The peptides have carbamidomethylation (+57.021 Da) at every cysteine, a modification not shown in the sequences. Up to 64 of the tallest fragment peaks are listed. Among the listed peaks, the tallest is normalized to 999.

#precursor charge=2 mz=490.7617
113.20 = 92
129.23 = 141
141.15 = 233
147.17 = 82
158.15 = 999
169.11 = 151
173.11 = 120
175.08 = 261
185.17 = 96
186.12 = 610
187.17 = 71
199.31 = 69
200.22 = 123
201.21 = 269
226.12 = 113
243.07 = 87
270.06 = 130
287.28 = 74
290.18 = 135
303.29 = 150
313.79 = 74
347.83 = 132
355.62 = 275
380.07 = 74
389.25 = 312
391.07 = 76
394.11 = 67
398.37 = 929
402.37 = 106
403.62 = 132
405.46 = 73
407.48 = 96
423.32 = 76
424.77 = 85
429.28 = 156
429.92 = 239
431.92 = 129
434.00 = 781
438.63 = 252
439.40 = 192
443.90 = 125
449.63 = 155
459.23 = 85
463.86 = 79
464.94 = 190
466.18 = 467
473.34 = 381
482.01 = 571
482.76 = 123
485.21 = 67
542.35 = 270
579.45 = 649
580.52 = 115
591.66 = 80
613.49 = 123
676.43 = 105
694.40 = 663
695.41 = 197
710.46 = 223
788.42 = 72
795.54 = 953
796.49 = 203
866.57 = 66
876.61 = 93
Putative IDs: {"NATDLYKR": "99%"}
Modifications: none
Calculated monoisotopic mass: 979.5087 Da
Error: +0.2 ppm
Explained intensity: 59%
Backbone bonds with an ion: 7 of 7
Protein's organism: Methylorubrum extorquens
Neutral mass: 979.509 Da
Order not fixed by the main ion series: none
Peak labels:
113.20 = 92 unassigned
129.23 = 141 unassigned
141.15 = 233 unassigned
147.17 = 82 unassigned
158.15 = 999 a2
169.11 = 151 b2-NH3
173.11 = 120 unassigned
175.08 = 261 y1
185.17 = 96 unassigned
186.12 = 610 b2
187.17 = 71 unassigned
199.31 = 69 unassigned
200.22 = 123 unassigned
201.21 = 269 unassigned
226.12 = 113 unassigned
243.07 = 87 unassigned
270.06 = 130 b3-NH3
287.28 = 74 b3
290.18 = 135 y4++
303.29 = 150 y2
313.79 = 74 unassigned
347.83 = 132 y5++
355.62 = 275 unassigned
380.07 = 74 unassigned
389.25 = 312 unassigned
391.07 = 76 unassigned
394.11 = 67 unassigned
398.37 = 929 y6++
402.37 = 106 b4
403.62 = 132 unassigned
405.46 = 73 unassigned
407.48 = 96 unassigned
423.32 = 76 unassigned
424.77 = 85 unassigned
429.28 = 156 unassigned
429.92 = 239 unassigned
431.92 = 129 unassigned
434.00 = 781 y7++
438.63 = 252 unassigned
439.40 = 192 unassigned
443.90 = 125 unassigned
449.63 = 155 unassigned
459.23 = 85 unassigned
463.86 = 79 unassigned
464.94 = 190 unassigned
466.18 = 467 y3
473.34 = 381 unassigned
482.01 = 571 p-H2O++
482.76 = 123 unassigned
485.21 = 67 unassigned
542.35 = 270 unassigned
579.45 = 649 y4
580.52 = 115 y4 isotope
591.66 = 80 unassigned
613.49 = 123 unassigned
676.43 = 105 y5-H2O
694.40 = 663 y5
695.41 = 197 y5 isotope
710.46 = 223 unassigned
788.42 = 72 b7-H2O
795.54 = 953 y6
796.49 = 203 y6 isotope
866.57 = 66 y7
876.61 = 93 unassigned

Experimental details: The sample originates from Methylorubrum extorquens PA1. Enzyme: trypsin. These are HCD spectra acquired on Orbitrap Fusion. Fragment masses are of low resolution, good to about 0.5 m/z.